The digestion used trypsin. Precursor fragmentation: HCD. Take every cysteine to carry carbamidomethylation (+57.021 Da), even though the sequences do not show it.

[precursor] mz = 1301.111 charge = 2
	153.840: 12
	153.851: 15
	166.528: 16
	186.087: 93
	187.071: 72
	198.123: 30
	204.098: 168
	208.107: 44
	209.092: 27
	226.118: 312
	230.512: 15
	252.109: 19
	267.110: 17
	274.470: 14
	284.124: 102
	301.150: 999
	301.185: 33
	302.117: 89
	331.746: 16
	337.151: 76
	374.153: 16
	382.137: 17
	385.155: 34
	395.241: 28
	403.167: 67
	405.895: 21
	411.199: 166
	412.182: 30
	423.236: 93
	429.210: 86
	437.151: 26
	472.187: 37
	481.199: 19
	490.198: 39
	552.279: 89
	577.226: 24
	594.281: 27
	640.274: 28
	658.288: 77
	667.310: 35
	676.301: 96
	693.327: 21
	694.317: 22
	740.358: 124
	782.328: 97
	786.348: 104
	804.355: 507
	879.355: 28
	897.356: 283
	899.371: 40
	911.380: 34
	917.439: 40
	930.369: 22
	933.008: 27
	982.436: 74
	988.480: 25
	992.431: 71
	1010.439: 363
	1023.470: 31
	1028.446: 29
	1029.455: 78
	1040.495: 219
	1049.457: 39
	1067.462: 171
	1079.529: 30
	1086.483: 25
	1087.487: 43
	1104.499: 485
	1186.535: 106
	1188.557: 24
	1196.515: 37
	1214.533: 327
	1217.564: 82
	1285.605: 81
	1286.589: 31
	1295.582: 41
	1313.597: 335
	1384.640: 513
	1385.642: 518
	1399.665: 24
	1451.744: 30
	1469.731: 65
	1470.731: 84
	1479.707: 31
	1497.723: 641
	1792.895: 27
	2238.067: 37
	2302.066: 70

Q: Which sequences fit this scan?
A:
1) VSVHEDDDIGFVALPGM[+15.9949]TSSVQPQG, very high, 99%

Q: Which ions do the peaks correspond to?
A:
m/z 186.087: y_2-H2O
m/z 187.071: y_2-NH3
m/z 198.123: internal QP-CO
m/z 204.098: y_2
m/z 226.118: internal QP
m/z 267.110: internal HE
m/z 284.124: y_3-NH3
m/z 301.150: y_3
m/z 302.117: internal PGM[+15.9949]
m/z 382.137: internal HED
m/z 395.241: a_4
m/z 403.167: internal PGM[+15.9949]T
m/z 411.199: y_4-H2O
m/z 412.182: y_4-NH3
m/z 423.236: b_4
m/z 429.210: y_4
m/z 490.198: internal PGM[+15.9949]TS
m/z 552.279: b_5
m/z 577.226: internal PGM[+15.9949]TSS
m/z 667.310: b_6
m/z 740.358: b_14-H2O^2
m/z 782.328: b_7
m/z 879.355: b_8-H2O
m/z 897.356: b_8
m/z 992.431: b_9-H2O
m/z 1010.439: b_9
m/z 1040.495: y_11-CH4SO
m/z 1049.457: b_10-H2O
m/z 1067.462: b_10
m/z 1086.483: y_11-H2O
m/z 1087.487: y_11-NH3
m/z 1104.499: y_11
m/z 1186.535: a_11
m/z 1196.515: b_11-H2O
m/z 1214.533: b_11
m/z 1217.564: y_12
m/z 1285.605: a_12
m/z 1295.582: b_12-H2O
m/z 1313.597: b_12
m/z 1384.640: b_13
m/z 1385.642: b_13 isotope
m/z 1469.731: a_14
m/z 1470.731: a_14 isotope
m/z 1479.707: b_14-H2O
m/z 1497.723: b_14

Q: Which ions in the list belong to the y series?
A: y2, y3, y4, y11 and y12.

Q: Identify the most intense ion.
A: The signal at m/z 301.150 corresponds to y_3, namely the last 3 residues (PQG), charge 1+.